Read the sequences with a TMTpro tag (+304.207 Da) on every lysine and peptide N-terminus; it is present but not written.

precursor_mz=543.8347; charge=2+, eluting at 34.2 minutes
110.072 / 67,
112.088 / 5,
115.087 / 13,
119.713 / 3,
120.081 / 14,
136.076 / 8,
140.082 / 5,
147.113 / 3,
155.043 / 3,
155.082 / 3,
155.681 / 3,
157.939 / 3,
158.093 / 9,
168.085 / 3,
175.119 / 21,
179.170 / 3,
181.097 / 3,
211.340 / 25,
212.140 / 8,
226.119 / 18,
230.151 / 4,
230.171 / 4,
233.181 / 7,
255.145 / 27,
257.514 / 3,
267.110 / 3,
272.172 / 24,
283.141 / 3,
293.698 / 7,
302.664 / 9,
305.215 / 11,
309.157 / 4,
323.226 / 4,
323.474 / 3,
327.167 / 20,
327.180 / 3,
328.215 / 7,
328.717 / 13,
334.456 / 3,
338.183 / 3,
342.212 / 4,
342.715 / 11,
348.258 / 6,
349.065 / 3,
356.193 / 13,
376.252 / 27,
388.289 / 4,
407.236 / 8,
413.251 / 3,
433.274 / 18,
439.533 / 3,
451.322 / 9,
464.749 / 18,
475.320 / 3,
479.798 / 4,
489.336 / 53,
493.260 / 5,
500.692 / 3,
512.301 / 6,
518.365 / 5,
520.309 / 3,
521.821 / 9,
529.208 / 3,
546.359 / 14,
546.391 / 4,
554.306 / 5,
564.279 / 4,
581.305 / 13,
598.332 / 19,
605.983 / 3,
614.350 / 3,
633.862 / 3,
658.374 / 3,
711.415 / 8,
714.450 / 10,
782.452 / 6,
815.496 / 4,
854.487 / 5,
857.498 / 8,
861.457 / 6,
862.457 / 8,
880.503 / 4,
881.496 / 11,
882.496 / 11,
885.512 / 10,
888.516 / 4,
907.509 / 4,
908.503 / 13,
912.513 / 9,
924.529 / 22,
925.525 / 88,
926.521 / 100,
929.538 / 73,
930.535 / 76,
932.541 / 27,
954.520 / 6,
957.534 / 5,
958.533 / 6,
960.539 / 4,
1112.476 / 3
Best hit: ALPQTPR
ID confidence: almost certain
PTMs: only the fixed ones
Molecular formula: C42[13C]7H84N12[15N]2O13
Intensity explained: 21%
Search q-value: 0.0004
Organism: Mus musculus
Observed mass: 1085.655 Da
Order taken from the database: P3-Q4
Ion assignments: {"175.119": "y1", "272.172": "y2", "598.332": "y5", "711.415": "y6", "376.252": "b1", "489.336": "b2", "714.450": "b4", "815.496": "b5", "158.093": "y1-NH3", "255.145": "y2-NH3", "356.193": "y3-NH3", "581.305": "y5-NH3", "348.258": "a1", "112.088": "R-NH3 immonium", "305.215": "whole tag"}

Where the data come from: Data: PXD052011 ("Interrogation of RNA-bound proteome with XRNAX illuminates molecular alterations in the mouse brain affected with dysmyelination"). The sample was sourced from Mus musculus. Cleavage enzyme: trypsin. Data were collected with HCD fragmentation on Q Exactive HF-X.